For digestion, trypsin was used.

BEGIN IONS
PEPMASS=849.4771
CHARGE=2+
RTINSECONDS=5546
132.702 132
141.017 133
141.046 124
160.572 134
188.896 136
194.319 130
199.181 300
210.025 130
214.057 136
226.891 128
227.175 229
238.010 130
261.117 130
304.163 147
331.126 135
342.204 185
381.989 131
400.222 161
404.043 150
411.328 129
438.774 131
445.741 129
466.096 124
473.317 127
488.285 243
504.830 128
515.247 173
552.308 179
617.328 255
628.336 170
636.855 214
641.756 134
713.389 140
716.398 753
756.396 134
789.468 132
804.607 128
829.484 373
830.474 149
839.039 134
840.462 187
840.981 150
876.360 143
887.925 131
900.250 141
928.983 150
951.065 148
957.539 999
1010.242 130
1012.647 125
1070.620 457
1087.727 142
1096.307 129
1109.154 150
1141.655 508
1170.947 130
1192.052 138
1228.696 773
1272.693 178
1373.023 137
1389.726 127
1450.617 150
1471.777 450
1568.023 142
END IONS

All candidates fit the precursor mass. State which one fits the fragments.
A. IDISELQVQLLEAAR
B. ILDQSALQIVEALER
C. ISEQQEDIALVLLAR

Option B. Matches among the b and y ions: 1 for A, 13 for B and 0 for C.

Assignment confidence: firm, 99%
Assignments:
- y8, 957.539
- y11, 1228.696
- y6, 716.398
- y10, 1141.655
- y9, 1070.620
- y13, 1471.777
- y7, 829.484
- a2, 199.181
- y5, 617.328
- y4, 488.285
- b2, 227.175
- b3, 342.204
- b6, 628.336
- y3-NH3, 400.222
- y2, 304.163
- int. DQS, 331.126